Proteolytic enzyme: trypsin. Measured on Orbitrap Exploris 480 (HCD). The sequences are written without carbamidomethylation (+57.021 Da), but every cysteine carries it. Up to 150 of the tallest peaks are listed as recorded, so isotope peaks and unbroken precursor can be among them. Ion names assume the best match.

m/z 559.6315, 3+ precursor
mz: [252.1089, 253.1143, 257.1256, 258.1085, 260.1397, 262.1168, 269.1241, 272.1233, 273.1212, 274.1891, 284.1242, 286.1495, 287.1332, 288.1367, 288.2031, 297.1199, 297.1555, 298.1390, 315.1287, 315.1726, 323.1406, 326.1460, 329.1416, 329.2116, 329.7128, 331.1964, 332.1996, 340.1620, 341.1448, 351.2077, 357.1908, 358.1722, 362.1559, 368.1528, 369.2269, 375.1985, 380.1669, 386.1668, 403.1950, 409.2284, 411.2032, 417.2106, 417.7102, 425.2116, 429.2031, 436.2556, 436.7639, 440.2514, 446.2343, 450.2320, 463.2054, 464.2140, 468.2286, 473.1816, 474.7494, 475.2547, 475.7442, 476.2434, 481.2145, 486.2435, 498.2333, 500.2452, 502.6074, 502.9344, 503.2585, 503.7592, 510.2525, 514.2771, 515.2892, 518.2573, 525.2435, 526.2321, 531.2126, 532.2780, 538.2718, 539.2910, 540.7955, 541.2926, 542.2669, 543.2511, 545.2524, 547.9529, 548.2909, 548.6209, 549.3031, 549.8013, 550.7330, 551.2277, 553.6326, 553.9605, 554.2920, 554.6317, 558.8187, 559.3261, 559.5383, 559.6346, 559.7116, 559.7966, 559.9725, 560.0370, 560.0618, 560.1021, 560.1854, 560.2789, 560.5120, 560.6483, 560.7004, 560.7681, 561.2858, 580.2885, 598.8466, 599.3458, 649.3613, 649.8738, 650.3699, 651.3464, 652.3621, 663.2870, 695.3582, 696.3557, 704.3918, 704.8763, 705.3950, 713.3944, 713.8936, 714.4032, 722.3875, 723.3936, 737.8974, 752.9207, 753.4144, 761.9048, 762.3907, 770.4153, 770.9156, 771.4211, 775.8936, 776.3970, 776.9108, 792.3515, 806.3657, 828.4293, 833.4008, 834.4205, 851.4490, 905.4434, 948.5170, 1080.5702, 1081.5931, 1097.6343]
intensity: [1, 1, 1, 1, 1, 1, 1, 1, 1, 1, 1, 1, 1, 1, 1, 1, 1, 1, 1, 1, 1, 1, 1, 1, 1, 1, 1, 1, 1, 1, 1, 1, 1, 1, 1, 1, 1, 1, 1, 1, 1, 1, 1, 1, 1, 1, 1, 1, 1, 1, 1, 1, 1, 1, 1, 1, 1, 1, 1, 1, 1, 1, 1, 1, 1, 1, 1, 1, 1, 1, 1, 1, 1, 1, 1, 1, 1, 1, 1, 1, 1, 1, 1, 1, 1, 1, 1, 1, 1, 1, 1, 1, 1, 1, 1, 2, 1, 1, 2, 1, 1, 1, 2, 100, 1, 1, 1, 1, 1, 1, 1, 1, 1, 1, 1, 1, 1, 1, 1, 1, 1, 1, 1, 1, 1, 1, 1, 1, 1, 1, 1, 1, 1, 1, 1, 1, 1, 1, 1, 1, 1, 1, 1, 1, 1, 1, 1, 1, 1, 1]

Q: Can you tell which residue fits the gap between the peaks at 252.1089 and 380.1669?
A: That is a gap of 128.0580, so it matches glutamine (Q) (residue mass 128.0586).

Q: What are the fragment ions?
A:
274.1891,y2 +VR
329.2116,y5^2+ +RLN
436.2556,y7^2+ +VD
549.3031,y9^2+ +PE
598.8466,y10^2+ +V
649.3613,y11^2+ +T
713.3944,y12^2+ +Q
770.4153,y13^2+ +N
252.1089,b2 +HN
380.1669,b3 +Q
481.2145,b4 +T
580.2885,b5 +V
806.3657,b7 +PE
905.4434,b8 +V
1080.5702,y9-17
540.7955,y9-17^2+
704.3918,y12-18^2+
704.8763,y12-17^2+
761.9048,y13-17^2+
362.1559,b3-18
463.2054,b4-18
553.6326,prec-18^3+
553.9605,prec-17^3+
559.6346,prec^3+
500.2452,int(EVDR)
253.1143,b2 isotope
329.7128,y5^2+ isotope
541.2926,y9-17^2+ isotope
549.8013,y9^2+ isotope
554.2920,prec-17^3+ isotope
554.6317,prec-17^3+ 2nd isotope
559.9725,prec^3+ isotope
599.3458,y10^2+ isotope
713.8936,y12^2+ isotope
770.9156,y13^2+ isotope
771.4211,y13^2+ 2nd isotope

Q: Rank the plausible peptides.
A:
#1 HNQTVPEVDRLNVR [very strong]

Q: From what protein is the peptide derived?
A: Serine/threonine-protein kinase pkn2 (pkn2, P54736), residues 471 to 484 (not unique: other genes encoding it, 1).

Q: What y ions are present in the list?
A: y2, y5, y7, y9, y10, y11, y12 and y13.